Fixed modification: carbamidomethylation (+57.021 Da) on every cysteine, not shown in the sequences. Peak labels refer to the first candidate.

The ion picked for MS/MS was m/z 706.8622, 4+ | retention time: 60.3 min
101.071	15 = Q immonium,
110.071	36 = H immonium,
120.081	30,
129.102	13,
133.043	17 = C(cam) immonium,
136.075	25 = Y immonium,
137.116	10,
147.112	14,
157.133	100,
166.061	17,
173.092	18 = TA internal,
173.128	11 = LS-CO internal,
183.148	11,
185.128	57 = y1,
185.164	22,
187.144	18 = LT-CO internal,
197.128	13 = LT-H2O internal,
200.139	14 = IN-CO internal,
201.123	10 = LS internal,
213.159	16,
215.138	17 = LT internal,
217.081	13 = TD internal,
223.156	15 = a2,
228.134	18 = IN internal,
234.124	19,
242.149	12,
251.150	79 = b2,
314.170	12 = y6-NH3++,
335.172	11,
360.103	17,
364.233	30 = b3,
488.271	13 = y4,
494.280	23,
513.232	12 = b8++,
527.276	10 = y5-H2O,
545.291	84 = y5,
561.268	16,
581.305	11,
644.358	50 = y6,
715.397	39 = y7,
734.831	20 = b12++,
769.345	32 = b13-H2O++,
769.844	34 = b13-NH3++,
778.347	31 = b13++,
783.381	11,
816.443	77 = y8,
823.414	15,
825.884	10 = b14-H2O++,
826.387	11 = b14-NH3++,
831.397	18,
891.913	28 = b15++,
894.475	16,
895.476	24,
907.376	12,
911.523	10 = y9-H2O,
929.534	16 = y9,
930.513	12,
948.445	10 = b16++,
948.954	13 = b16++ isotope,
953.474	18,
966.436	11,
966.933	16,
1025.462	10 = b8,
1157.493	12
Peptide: LHLSYCNHVTDQSINLLTAVGTTTR[Label:13C(6)15N(4)]
Confidence: 0.99
Intensity explained: 65%
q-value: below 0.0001
From protein: Lysine-specific demethylase 2B (KDM2B, Q8NHM5)
Protein positions: 1243-1267
Protein's organism: Homo sapiens
Measured neutral mass: 2823.420 Da

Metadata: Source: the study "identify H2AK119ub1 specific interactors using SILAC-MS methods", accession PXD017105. In terms of species, the sample is from Homo sapiens. Sample details: strain: HEK293T; material: nuclear extract pull-down; extract: mononucleosome pull-down, in-gel digest; bait: H2AK119ub1 mononucleosome and unmodified H2A mononucleosome mixed. Enzymatic digestion was performed using trypsin. Precursors were fragmented using HCD; instrument: Q Exactive.